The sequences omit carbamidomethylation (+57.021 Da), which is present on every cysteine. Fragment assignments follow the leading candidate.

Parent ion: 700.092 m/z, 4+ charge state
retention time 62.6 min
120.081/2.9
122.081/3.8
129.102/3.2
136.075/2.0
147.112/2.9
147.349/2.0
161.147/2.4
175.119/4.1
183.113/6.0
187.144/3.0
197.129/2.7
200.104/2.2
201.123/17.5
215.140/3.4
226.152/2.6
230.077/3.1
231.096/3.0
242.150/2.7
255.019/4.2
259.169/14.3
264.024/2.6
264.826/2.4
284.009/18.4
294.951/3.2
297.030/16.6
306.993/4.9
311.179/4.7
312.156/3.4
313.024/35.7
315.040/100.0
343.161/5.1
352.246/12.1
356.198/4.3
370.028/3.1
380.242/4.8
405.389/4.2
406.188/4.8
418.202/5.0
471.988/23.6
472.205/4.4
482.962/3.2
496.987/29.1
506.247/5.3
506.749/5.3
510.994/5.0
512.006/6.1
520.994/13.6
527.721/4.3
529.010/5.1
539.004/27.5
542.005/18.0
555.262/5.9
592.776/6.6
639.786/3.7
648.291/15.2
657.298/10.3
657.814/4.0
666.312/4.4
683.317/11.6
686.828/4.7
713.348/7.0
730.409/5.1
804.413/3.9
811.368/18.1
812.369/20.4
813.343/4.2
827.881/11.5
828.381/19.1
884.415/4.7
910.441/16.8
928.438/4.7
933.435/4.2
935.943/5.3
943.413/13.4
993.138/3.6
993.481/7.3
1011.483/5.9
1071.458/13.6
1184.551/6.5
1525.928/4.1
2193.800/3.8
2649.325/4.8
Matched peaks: y1 +R 175.119, y3 +NE 418.202, y4 +H 555.262, y5 +Q 683.317, y6 +E 812.369, y7 +M 943.413, y7²⁺ 472.205, y8 +Q 1071.458, y9 +L 1184.551, y9²⁺ 592.776, y11²⁺ +IQ 713.348, y13²⁺ +ND 827.881, y14²⁺ +L 884.415, b8 928.438, y8-NH3²⁺ 527.721, y10-NH3²⁺ 648.291, y22-H2O 2649.325, b3-H2O 312.156, b7-H2O 811.368, b7-H2O²⁺ 406.188, b8-H2O 910.441, b9-H2O 1011.483, b9-H2O²⁺ 506.247, b9-NH3²⁺ 506.749, a2 201.123, int(LND) 343.161, immonium F 120.081, y13²⁺+i 828.381
Proposed sequence: EVTSHFQVTLNDIQLQMEQHNER at M+1 - 0.90
Modified residues: none
Formula: C118H186N36O41S
Monoisotopic mass: 2795.3297 Da
Backbone bonds with an ion: 12 of 22
From protein: Alpha-taxilin (TXLNA, P40222)
Residues: 272-294
Organism: Homo sapiens
Measured neutral mass: 2796.339 Da (M+1 peak)
Order taken from the database: E1-V8, N11-D12, I13-Q14, N21-E22

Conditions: The biological source of the sample is Homo sapiens. The sample was digested using trypsin. Fragmentation method: HCD.